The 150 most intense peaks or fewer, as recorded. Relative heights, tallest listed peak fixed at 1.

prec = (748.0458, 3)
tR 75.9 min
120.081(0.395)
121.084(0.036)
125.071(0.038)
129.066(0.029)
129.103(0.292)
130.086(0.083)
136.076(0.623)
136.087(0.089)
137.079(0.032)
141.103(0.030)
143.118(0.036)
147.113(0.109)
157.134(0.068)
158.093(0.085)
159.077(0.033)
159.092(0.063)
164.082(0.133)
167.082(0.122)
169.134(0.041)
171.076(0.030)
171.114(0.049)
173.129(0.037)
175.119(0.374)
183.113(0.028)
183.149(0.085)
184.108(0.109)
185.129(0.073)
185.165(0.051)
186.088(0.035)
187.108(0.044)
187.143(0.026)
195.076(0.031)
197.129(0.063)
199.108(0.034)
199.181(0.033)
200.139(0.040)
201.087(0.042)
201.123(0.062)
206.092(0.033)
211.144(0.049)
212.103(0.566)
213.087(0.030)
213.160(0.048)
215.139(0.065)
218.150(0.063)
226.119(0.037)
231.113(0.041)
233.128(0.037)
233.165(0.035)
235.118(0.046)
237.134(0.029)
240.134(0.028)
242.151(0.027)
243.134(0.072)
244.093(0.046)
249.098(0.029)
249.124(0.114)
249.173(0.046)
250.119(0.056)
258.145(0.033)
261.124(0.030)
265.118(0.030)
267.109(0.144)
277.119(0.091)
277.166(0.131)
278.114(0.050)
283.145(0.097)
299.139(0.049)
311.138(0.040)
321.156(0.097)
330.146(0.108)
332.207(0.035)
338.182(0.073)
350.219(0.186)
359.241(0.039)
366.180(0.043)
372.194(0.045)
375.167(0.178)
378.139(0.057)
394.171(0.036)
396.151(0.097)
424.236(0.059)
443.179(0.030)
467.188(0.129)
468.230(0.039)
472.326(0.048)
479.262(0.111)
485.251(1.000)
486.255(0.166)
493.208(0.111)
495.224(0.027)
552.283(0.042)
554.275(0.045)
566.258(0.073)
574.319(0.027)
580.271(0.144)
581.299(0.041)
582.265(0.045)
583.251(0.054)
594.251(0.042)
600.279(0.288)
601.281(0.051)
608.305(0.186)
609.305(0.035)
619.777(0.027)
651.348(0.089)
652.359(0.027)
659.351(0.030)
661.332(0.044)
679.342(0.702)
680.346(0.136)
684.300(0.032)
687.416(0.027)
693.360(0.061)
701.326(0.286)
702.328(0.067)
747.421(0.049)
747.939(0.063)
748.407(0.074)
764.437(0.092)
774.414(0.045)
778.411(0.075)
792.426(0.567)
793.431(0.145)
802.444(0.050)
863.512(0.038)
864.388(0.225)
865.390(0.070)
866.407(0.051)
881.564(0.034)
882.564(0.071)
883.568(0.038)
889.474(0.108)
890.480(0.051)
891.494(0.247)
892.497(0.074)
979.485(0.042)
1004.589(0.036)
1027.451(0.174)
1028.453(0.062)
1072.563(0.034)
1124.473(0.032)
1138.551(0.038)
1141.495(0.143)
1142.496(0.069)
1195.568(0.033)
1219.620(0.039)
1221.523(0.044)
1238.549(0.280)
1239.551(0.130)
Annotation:
mz,ion
175.119,y1
338.182,y2
485.251,y3
600.279,y4
701.326,y5
864.388,y6
1027.451,y7
1141.495,y8
1238.549,y9
619.777,y9++
213.160,b2
350.219,b3
479.262,b4
240.134,b4++
608.305,b5
679.342,b6
792.426,b7
891.494,b8
158.093,y1-NH3
321.156,y2-NH3
582.265,y4-H2O
583.251,y4-NH3
684.300,y5-NH3
1124.473,y8-NH3
1221.523,y9-NH3
332.207,b3-H2O
661.332,b6-H2O
774.414,b7-H2O
185.165,a2
651.348,a6
157.134,internal-AL-CO
183.149,internal-IP-CO
184.108,internal-PN-CO
185.129,internal-AL
201.087,internal-EA
211.144,internal-IP
212.103,internal-PN
237.134,internal-VH
249.098,internal-HE-H2O
250.119,internal-NY-CO
265.118,internal-YT
267.109,internal-HE
278.114,internal-NY
283.145,internal-FY-CO
311.138,internal-FY
366.180,internal-VHE
375.167,internal-PNY
378.139,internal-HEE-H2O
396.151,internal-HEE
467.188,internal-HEEA
495.224,internal-VHEE
120.081,F immonium
136.076,Y immonium
121.084,F immonium iso1
137.079,Y immonium iso1
486.255,y3 iso1
601.281,y4 iso1
609.305,b5 iso1
680.346,b6 iso1
702.328,y5 iso1
793.431,b7 iso1
865.390,y6 iso1
892.497,b8 iso1
1028.453,y7 iso1
1142.496,y8 iso1
1239.551,y9 iso1
Match: LVHEEALVIPNYYTDFYR
Confidence: almost certain, 99%
Elemental formula: C106H152N24O30; Calculated mass: 2241.1106 Da; Error: +2.2 ppm; Intensity explained: 67%; Bond coverage: 16 of 17; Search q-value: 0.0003; From protein: Oligopeptide/dipeptide ABC transporter, periplasmic peptide-binding protein, putative (TDE_0985, Q73P15); Protein positions: 565-582; Species: Treponema denticola; Residues the ladder does not order: L1-V2

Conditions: Species sampled: Treponema denticola ATCC 35405. Recorded for this sample: strain: ATCC 35405. Proteins were proteolysed with trypsin. Which instrument and fragmentation? Q Exactive and HCD.